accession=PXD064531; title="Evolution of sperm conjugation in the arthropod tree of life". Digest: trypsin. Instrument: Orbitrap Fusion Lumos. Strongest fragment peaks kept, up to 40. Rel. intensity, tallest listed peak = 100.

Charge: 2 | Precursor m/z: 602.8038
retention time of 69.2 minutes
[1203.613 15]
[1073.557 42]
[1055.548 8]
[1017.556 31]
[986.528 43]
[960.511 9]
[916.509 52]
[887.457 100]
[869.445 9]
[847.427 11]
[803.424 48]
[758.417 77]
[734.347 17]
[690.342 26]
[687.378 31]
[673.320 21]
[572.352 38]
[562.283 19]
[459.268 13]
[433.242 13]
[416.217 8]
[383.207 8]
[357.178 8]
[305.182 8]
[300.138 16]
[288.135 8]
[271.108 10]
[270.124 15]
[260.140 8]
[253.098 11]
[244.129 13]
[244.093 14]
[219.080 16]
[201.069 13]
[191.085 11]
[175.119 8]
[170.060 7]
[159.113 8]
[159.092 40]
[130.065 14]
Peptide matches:
1. MSVEADINGLR (99%)
Mods: none
Molecular formula: C49H85N15O18S
Explained intensity: 49%
From protein: Keratin, type I cytoskeletal 14 (KRT14, P02533)
Precursor neutral mass: 1203.593 Da
Order not shown by the fragments: N8-L10
Explained peaks:
y1: 175.12
a2: 191.09
b2-H2O: 201.07
b2: 219.08
b3-H2O: 300.14
y4: 459.27
y5: 572.35
y6: 687.38
y7: 758.42
y8-H2O: 869.45
y8: 887.46
y9: 986.53
y10-H2O: 1055.55
y10: 1073.56